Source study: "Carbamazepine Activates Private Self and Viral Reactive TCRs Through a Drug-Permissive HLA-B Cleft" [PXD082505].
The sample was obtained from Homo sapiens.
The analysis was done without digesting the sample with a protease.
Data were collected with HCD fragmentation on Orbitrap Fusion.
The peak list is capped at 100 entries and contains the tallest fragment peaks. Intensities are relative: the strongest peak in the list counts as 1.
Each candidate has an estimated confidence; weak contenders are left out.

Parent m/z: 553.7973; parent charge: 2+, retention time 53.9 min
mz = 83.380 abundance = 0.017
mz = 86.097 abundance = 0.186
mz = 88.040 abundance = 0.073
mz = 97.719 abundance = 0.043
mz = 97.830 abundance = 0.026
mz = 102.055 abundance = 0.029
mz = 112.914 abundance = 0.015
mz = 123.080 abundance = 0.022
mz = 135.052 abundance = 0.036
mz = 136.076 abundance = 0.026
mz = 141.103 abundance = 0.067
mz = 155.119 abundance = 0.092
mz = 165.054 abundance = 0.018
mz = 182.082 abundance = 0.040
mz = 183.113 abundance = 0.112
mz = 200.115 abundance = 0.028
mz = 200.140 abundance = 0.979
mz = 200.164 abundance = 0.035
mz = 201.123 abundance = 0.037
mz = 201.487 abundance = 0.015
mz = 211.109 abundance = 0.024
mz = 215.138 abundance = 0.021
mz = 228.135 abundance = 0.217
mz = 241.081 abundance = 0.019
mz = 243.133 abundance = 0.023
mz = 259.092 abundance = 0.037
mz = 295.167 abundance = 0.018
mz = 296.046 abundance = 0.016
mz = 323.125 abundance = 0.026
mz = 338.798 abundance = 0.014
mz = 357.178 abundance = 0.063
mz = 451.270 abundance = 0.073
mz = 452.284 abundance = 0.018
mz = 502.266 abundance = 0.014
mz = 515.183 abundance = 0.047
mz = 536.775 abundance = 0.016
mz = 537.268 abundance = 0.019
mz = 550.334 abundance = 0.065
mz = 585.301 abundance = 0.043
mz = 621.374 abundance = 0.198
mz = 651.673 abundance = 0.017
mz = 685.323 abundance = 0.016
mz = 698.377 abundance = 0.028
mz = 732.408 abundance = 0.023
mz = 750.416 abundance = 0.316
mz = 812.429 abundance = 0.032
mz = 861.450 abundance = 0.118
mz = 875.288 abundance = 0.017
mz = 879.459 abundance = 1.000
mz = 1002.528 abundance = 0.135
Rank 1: NIEEAVRLY (99%)
Modifications: none; Molecular formula: C49H79N13O16; Precursor mass error: +3.0 ppm; Intensity explained: 77%; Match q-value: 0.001; Protein: UDP-N-acetylglucosamine--peptide N-acetylglucosaminyltransferase 110 kDa subunit (OGT, O15294); Protein positions: 342-350; Order not shown by the fragments: N1-I2
Fragment assignments: 86.097 -> immonium L/I, 102.055 -> immonium E, 136.076 -> immonium Y, 182.082 -> y1, 200.140 -> a2, 211.109 -> b2-NH3, 215.138 -> int(IE-CO), 228.135 -> b2, 241.081 -> int(EE-H2O), 243.133 -> int(IE), 259.092 -> int(EE), 295.167 -> y2, 357.178 -> b3, 451.270 -> y3, 550.334 -> y4, 621.374 -> y5, 732.408 -> y6-H2O, 750.416 -> y6, 812.429 -> b7, 861.450 -> y7-H2O, 879.459 -> y7